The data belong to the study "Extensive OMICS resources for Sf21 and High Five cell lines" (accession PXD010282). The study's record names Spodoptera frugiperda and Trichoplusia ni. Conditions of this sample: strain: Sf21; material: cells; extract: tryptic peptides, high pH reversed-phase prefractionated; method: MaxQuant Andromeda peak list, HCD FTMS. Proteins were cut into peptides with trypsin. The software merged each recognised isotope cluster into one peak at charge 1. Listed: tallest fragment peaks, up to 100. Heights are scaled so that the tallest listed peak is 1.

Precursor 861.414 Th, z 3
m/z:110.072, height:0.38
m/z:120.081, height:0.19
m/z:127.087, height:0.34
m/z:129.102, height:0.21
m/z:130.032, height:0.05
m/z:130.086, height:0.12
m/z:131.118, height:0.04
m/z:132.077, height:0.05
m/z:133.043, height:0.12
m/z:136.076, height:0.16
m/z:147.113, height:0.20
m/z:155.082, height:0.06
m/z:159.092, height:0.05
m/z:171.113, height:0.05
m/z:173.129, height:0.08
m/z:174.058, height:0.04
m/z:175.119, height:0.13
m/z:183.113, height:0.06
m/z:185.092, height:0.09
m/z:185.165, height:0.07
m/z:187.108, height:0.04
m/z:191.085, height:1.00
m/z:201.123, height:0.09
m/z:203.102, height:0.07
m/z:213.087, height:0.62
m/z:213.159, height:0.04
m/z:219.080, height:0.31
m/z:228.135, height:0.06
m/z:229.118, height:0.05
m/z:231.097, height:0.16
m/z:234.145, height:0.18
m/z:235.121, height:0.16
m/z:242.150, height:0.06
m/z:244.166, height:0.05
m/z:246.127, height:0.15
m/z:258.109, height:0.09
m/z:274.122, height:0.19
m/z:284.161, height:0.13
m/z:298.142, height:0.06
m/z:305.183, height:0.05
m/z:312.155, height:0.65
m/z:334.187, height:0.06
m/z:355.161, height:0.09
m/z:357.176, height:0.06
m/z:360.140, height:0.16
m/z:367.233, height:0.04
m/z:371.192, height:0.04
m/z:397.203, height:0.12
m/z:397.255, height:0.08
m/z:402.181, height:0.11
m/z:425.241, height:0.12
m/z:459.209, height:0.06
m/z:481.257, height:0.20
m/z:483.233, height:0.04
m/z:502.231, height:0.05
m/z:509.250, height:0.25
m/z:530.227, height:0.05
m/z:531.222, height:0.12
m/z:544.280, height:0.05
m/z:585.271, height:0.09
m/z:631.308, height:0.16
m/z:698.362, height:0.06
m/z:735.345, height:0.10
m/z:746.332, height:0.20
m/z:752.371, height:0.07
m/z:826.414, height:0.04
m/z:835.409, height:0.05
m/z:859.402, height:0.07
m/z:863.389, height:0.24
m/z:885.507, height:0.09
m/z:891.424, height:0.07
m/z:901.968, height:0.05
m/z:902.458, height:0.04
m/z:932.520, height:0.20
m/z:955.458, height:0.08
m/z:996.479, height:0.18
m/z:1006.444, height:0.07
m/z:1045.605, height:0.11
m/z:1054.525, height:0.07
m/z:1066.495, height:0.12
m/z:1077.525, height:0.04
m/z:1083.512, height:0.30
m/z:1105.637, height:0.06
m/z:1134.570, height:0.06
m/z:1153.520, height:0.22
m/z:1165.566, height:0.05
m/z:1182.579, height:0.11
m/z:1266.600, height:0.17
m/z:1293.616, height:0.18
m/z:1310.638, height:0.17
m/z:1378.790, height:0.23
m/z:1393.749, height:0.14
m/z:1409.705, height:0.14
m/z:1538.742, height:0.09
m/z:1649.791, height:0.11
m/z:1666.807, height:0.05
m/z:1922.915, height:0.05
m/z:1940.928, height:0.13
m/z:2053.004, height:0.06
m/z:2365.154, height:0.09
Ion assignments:
imm(H)	110.072
imm(F)	120.081
y1-18	129.102
y1-17	130.086
imm(C(cam))	133.043
imm(Y)	136.076
y1	147.113
b2-64	155.082
a2	191.085
b2	219.080
y2	234.145
internal-PDV	312.155
internal-QEV	357.176
internal-LQE	371.192
internal-C(+57.02)LQ	402.181
internal-PDVI	425.241
a5	502.231
b5	530.227
internal-C(+57.02)LQE	531.222
y4	544.280
internal-PDVIC(+57.02)	585.271
y5	631.308
y6	746.332
y8	996.479
y9	1083.512
y10	1182.579
y11-17	1293.616
y11	1310.638
y12	1409.705
y13	1538.742
y14-17	1649.791
y14	1666.807
y17	2053.004
Candidate peptides:
#1 M(+15.99)APDVIC(+57.02)LQEVQVSHIDSFYSK (high)
Formula: C113H176N28O37S2
Monoisotopic mass: 2581.2193 Da
Explained intensity: 46%
Bonds covered: 14 of 21
Order not shown by the fragments: M1-A2, P3-V5, I6-L8, H15-I16, F19-Y20